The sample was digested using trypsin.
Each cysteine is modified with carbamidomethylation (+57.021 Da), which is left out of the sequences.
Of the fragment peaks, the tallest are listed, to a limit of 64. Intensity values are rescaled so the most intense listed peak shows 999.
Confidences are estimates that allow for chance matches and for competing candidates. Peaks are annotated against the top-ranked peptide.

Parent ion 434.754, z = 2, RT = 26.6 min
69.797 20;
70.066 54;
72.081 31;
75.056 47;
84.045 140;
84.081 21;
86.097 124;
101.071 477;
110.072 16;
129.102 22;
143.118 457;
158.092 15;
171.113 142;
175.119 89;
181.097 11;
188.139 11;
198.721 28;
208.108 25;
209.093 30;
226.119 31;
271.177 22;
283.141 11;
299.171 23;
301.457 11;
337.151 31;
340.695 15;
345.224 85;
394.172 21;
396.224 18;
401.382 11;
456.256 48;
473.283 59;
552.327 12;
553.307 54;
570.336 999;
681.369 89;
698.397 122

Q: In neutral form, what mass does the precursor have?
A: From (m/z − 1.00728) × 2 we get 867.493 Da.

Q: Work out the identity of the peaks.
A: 175.119 [y1], 345.224 [y3], 473.283 [y4], 570.336 [y5], 698.397 [y6], 171.113 [b2], 299.171 [b3], 396.224 [b4], 158.092 [y1-NH3], 456.256 [y4-NH3], 553.307 [y5-NH3], 681.369 [y6-NH3], 143.118 [a2], 271.177 [a3], 226.119 [int QP], 283.141 [int PQG], 70.066 [imm. P], 84.045 [imm. Q-NH3], 86.097 [imm. L/I], 101.071 [imm. Q]

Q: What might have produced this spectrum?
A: GIQPQGIR [firm]

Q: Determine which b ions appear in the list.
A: b2, b3 and b4.

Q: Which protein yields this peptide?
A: Filamin (A0A5K4E8T7), residues 647 to 654; the same sequence is also encoded elsewhere (other genes: 4).

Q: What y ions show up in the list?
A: y1, y3, y4, y5 and y6.

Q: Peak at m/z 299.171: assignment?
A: Ion: b3. m/z: 299.171. Corresponds to the first 3 residues (GIQ), charge 1+.